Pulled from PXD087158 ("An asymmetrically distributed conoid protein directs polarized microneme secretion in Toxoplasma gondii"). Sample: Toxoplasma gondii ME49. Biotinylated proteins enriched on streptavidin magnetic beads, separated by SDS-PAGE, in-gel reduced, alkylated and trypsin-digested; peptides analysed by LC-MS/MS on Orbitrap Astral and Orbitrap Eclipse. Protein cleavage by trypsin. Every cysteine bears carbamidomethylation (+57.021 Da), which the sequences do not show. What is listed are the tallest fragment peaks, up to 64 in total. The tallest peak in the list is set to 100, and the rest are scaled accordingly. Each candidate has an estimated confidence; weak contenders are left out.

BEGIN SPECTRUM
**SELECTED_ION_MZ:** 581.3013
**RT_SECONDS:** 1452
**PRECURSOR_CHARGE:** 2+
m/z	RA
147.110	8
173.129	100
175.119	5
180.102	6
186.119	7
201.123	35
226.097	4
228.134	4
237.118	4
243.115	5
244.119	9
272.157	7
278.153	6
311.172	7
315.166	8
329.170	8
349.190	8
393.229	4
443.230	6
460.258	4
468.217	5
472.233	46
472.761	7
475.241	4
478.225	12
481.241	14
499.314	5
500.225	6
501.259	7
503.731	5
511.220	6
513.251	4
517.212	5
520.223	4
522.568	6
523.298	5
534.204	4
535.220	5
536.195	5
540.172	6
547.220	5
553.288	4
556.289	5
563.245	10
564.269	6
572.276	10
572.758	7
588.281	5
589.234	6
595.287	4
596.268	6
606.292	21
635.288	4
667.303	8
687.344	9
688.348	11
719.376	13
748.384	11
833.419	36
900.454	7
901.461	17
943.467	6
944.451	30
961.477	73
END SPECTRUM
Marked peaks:
147.110	y1 +K
278.153	y2 +M
349.190	y3 +A
606.292	y5 +QE
719.376	y6 +I
833.419	y7 +N
961.477	y8 +Q
481.241	y8++
201.123	b2 +TV
588.281	y5-H2O
943.467	y8-H2O
944.451	y8-NH3
472.233	y8-H2O++
311.172	b3-H2O
173.129	a2
228.134	int. VQ
Candidates:
1) TVQNIQEAMK 99%
Mods: none | Calculated monoisotopic mass: 1160.5860 Da | Intensity explained: 57% | Bonds covered: 7 of 9 | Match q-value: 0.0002 | Protein's organism: Toxoplasma gondii | Observed mass: 1160.588 Da